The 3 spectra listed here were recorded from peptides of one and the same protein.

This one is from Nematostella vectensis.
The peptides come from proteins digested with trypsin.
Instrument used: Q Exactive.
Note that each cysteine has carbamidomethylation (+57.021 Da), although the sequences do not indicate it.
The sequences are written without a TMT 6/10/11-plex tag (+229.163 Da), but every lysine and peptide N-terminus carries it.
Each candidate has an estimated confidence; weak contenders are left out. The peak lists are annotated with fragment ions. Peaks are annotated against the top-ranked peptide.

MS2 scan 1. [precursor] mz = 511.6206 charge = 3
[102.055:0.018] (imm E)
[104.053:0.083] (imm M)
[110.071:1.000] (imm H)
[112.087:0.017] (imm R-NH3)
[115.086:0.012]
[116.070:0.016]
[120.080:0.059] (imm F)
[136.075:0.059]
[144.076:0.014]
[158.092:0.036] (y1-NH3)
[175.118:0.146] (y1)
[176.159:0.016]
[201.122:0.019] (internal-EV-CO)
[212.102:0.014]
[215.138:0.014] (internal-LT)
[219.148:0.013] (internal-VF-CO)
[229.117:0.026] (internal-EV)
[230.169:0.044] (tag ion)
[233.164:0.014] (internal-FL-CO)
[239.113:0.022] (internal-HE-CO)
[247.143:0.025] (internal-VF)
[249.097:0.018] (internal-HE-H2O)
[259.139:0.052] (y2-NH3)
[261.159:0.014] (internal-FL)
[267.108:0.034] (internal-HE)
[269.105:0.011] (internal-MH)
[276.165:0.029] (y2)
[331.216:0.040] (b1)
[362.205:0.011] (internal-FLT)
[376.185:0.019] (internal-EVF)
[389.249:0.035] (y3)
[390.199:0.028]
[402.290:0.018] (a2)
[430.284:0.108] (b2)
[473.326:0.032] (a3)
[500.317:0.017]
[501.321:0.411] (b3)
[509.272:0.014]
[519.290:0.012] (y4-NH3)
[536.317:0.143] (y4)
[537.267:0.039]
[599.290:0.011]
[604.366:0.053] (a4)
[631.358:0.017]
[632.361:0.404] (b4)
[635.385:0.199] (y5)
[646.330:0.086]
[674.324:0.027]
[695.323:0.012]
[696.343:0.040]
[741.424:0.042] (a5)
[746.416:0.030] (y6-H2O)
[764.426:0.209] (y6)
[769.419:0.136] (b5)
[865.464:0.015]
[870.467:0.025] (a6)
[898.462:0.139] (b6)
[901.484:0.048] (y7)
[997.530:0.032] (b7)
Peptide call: TVAMHEVFLTR (confident, 99%)

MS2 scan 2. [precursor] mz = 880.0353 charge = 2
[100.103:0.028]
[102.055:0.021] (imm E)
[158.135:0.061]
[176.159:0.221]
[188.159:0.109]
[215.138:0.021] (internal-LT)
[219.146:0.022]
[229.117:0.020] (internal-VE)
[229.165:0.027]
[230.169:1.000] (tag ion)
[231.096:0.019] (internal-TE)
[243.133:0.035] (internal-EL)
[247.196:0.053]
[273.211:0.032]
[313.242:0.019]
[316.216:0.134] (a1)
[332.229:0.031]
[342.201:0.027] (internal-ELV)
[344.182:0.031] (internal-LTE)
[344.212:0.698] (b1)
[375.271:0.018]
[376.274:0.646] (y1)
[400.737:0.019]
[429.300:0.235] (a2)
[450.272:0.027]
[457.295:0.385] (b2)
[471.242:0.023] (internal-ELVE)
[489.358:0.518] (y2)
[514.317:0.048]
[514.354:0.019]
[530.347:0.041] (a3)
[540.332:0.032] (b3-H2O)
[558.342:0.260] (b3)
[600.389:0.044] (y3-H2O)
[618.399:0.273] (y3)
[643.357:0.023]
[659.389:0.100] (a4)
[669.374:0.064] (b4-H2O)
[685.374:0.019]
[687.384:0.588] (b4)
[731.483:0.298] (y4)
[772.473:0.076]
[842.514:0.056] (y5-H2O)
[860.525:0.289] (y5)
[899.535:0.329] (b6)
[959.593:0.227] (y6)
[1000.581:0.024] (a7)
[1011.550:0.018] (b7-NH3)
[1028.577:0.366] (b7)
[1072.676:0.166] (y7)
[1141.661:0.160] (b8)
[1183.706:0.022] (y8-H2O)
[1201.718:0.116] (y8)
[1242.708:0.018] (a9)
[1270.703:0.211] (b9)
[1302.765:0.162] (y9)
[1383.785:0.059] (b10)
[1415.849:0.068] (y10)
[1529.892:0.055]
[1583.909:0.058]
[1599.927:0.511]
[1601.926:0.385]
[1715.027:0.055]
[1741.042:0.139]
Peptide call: NLTELVELELK (confident, 99%)

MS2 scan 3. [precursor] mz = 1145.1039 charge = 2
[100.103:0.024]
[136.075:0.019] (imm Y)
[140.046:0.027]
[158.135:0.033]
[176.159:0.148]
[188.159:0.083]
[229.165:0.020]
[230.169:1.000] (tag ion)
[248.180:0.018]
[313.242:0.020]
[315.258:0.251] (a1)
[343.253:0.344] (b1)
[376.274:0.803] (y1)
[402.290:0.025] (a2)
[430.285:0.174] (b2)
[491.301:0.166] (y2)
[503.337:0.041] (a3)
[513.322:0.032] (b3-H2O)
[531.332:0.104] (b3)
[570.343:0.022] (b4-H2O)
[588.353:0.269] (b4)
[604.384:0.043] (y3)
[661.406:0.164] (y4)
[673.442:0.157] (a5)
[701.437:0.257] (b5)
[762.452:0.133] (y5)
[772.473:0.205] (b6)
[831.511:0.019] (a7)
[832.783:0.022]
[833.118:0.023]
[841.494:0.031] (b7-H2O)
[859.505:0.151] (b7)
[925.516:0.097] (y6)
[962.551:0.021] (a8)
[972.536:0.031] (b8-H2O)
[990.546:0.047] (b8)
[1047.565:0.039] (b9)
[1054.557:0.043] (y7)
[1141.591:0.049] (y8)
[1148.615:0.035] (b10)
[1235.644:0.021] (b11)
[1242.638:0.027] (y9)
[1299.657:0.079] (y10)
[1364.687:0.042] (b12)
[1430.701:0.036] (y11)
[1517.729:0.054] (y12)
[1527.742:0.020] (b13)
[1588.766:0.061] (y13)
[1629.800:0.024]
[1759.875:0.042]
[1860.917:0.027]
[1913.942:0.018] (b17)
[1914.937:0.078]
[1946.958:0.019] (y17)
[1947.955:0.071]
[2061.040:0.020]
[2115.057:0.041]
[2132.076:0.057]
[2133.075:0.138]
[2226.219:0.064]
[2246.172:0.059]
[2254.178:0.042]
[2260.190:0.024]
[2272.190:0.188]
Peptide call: ISTGIASMGTSEYTGLDK (confident, 99%)

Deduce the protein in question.
Sorting nexin (NEMVEDRAFT_v1g161158, A7RP73).

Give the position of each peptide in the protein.
TVAMHEVFLTR (128-138), ISTGIASMGTSEYTGLDK (236-253), NLTELVELELK (362-372).

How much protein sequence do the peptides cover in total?
They account for 40 of the protein's 391 residues (10%).